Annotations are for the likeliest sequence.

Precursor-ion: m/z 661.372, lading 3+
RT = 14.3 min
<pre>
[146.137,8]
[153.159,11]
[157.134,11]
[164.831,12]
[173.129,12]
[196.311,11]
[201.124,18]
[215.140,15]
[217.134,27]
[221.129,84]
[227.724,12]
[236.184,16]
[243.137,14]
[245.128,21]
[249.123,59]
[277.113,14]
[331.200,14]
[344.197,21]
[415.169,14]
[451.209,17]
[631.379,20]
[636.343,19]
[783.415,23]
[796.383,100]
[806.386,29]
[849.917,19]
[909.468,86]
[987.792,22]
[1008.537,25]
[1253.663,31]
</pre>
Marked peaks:
* 796.383 = y7
* 909.468 = y8
* 1008.537 = y9
* 249.123 = b2
* 631.379 = b6
* 344.197 = b3-H2O
* 221.129 = a2
* 217.134 = PF-CO internal
* 245.128 = PF internal
Top candidate: TFIVGLVPFVIGNETTFK
Certainty: 90%
Modifications: none | Elemental formula: C96H148N20O25 | Theoretical neutral mass: 1981.0925 Da | Intensity explained: 56% | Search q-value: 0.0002 | Taxon: Helicobacter pylori | Measured neutral mass: 1981.094 Da | Order not shown by the fragments: T1-F2, I3-L6, V7-F9, G12-K18

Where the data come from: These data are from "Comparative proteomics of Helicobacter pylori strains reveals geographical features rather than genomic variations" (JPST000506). Sample details: organism: Helicobacter pylori. The digestion used trypsin.